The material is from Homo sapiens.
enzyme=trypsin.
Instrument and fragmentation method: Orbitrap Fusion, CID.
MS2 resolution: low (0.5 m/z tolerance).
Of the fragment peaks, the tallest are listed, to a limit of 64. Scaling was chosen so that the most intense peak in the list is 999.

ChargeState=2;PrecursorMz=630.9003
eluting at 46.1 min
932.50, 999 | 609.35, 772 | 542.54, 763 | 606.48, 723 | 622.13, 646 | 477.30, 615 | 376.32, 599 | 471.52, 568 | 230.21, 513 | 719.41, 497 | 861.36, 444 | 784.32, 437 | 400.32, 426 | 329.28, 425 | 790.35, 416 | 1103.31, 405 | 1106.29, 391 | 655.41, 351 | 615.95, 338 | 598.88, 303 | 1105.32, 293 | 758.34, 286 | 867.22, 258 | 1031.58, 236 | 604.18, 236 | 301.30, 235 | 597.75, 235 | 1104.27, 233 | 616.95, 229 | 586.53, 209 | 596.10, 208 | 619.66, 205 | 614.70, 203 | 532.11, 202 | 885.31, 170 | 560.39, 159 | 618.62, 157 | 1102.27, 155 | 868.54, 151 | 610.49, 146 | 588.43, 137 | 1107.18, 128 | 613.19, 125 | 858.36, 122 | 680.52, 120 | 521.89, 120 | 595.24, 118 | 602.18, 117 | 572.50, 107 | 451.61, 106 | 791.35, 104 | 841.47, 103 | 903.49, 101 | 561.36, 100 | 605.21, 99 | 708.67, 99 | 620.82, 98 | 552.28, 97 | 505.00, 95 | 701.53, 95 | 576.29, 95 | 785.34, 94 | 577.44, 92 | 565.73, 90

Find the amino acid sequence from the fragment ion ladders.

The neutral mass of the precursor (m/z 630.9003, 2+) is 1259.786 Da.

The y ladder begins at 19.018 (water plus a proton) and is read from the C-terminus:
y1 376.32: +357.30 = K(+229.16)
y2 477.30: +100.98 = T
y3 606.48: +129.18 = E
y4 719.41: +112.93 = L/I
y5 790.35: +70.94 = A
y6 861.36: +71.01 = A
y7 932.50: +71.14 = A
The last y ion falls 328.29 short of MH+, which corresponds to V with the terminal +229.16

b series, read from the N-terminus, starting from a proton (1.007):
b1 329.28: +328.27 = V with the terminal +229.16
b2 400.32: +71.04 = A
b3 471.52: +71.20 = A
b4 542.54: +71.02 = A
b5 655.41: +112.87 = L/I
b6 784.32: +128.91 = E
b7 885.31: +100.99 = T
MH+ - H2O - last b ion: 357.47 = K(+229.16)

So the match is [TMT6plex]-VAAALETK[TMT6plex], and its mass works out to 1259.785 Da. Note that the steps do not separate L from I.

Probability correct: 0.99
Interpreted peaks: 301.30 a1, 329.28 b1, 376.32 y1, 400.32 b2, 471.52 b3, 477.30 y2, 542.54 b4, 588.43 y3-H2O, 606.48 y3, 622.13 p-H2O++, 655.41 b5, 719.41 y4, 784.32 b6, 785.34 b6 iso1, 790.35 y5, 791.35 y5 iso1, 861.36 y6, 885.31 b7, 932.50 y7